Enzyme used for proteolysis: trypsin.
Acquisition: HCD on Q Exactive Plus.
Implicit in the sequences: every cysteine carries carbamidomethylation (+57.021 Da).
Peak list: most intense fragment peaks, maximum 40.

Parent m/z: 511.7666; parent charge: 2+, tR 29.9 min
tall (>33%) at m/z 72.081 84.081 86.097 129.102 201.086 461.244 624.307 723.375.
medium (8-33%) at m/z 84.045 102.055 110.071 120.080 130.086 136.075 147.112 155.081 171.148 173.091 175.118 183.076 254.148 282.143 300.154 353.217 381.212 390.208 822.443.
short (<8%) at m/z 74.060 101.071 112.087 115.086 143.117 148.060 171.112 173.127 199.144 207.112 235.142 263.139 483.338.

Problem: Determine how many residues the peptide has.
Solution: 10 residues long.

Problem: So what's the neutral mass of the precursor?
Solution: That works out to 1021.519 Da: (m/z − 1.00728) × 2.

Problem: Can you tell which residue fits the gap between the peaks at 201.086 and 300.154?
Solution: The gap comes to 99.068. The residue that fits is valine (V), residue mass 99.068.

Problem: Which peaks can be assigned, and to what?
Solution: 72.08 immonium V, 74.06 immonium T, 102.06 a_1, 112.09 immonium R-NH3, 136.08 immonium Y, 143.12 int AV-CO, 171.11 int AV, 171.15 int VV-CO, 173.09 a_2, 175.12 y_1, 183.08 b_2-H2O, 199.14 int VV, 201.09 b_2, 235.14 int VY-CO, 263.14 int VY, 282.14 b_3-H2O, 300.15 b_3, 381.21 b_4-H2O, 390.21 y_4, 461.24 y_5, 624.31 y_6, 723.38 y_7, 822.44 y_8

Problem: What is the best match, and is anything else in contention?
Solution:
  Q[Deamidated]AVVYAGTGR 99%

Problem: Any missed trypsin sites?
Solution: None were missed.